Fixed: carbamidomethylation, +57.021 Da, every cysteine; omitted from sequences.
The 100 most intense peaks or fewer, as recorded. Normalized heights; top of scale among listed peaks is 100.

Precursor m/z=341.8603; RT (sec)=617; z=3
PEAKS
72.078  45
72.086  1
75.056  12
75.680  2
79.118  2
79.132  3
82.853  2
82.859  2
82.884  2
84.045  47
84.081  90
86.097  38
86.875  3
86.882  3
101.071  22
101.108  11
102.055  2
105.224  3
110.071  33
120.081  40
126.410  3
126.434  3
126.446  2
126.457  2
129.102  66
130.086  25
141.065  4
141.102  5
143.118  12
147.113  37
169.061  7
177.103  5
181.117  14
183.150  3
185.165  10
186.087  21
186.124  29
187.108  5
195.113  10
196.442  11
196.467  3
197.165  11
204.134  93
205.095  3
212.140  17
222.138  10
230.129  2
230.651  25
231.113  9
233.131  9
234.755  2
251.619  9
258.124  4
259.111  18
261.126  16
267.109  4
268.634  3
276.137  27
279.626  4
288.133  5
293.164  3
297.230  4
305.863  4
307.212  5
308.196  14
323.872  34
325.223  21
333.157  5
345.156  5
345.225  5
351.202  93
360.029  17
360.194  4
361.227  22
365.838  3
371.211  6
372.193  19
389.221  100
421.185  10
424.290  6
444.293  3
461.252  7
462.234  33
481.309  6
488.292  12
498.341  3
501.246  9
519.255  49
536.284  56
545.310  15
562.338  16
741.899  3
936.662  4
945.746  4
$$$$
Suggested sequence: KM[Oxidation]IVGQFGK, probability 0.99
Modified residues: oxidation on M2 | Elemental formula: C46H78N12O12S | Theoretical neutral mass: 1022.5583 Da | Share of listed intensity explained: 71% | Bonds covered: 7 of 8 | Source protein: lysine--tRNA ligase (SMACR_01083, A0A8S8ZWU0) | Observed mass: 1022.559 Da | Order not fixed by the main ion series: K1-M2
Fragment annotation:
m/z 389.22: b3
m/z 351.20: y3
m/z 204.13: y2
m/z 84.08: imm. K-NH3
m/z 129.10: y1-H2O
m/z 536.28: y5
m/z 519.26: y5-NH3
m/z 84.05: imm. Q-NH3
m/z 120.08: imm. F
m/z 86.10: imm. L/I
m/z 147.11: y1
m/z 462.23: y4-NH3
m/z 186.12: y2-H2O
m/z 276.14: b2
m/z 130.09: y1-NH3
m/z 101.07: imm. Q
m/z 361.23: a3
m/z 325.22: b3-CH4SO
m/z 186.09: internal GQ
m/z 372.19: b3-NH3
m/z 259.11: b2-NH3
m/z 212.14: b2-CH4SO
m/z 261.13: internal M[Oxidation]I
m/z 545.31: b5
m/z 488.29: b4
m/z 101.11: a1
m/z 195.11: b3++
m/z 233.13: internal M[Oxidation]I-CO
m/z 461.25: y4-H2O
m/z 424.29: b4-CH4SO
m/z 371.21: b3-H2O
m/z 187.11: y2-NH3
m/z 333.16: internal GQF
m/z 177.10: internal FG-CO
m/z 258.12: b2-H2O
m/z 360.19: internal M[Oxidation]IV
m/z 205.10: internal FG

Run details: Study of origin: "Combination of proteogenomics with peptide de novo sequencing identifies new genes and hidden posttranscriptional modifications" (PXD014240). Source organism: Sordaria macrospora. Recorded for this sample: strain: R19027 (wild type); genotype: wild type; genome: PRJNA391581; material: mycelium; time: 7 days; medium: BMM liquid medium; method: trypsin digestion, pH 8. Digestion enzyme: trypsin.